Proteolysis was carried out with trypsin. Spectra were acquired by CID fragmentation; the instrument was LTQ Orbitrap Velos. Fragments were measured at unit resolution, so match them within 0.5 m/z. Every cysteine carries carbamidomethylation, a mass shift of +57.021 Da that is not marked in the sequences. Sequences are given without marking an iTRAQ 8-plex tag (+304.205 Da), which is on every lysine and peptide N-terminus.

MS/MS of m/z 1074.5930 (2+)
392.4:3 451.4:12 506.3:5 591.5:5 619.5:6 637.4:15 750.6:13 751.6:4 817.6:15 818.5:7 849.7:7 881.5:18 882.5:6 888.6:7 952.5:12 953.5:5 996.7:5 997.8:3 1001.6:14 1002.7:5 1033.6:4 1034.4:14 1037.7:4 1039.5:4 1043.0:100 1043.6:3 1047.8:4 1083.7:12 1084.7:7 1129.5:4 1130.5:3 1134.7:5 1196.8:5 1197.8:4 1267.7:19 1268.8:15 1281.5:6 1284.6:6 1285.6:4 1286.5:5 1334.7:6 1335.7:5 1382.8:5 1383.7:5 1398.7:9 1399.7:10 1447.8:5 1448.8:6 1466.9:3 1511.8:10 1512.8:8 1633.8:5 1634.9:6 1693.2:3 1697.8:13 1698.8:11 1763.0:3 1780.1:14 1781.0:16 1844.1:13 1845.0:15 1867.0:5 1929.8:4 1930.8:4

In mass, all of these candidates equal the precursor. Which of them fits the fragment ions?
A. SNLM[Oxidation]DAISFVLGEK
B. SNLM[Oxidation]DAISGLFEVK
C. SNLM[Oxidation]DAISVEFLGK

Candidate A, SNLM[Oxidation]DAISFVLGEK. The number of matched b and y ions is 17 for A, 12 for B and 12 for C.

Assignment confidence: 99%
Labelled peaks: 451.4 [y1]; 637.4 [y3]; 750.6 [y4]; 849.7 [y5]; 996.7 [y6]; 1083.7 [y7]; 1196.8 [y8]; 1267.7 [y9]; 1382.8 [y10]; 392.4 [b1]; 506.3 [b2]; 881.5 [b5]; 952.5 [b6]; 1398.7 [b10]; 1511.8 [b11]; 1697.8 [b13]; 1047.8 [b7-H2O]; 1134.7 [b8-H2O]; 591.5 [a3]; 1037.7 [a7]; 751.6 [y4 13C]; 882.5 [b5 13C]; 953.5 [b6 13C]; 997.8 [y6 13C]; 1084.7 [y7 13C]; 1197.8 [y8 13C]; 1268.8 [y9 13C]; 1383.7 [y10 13C]; 1512.8 [b11 13C]; 1698.8 [b13 13C]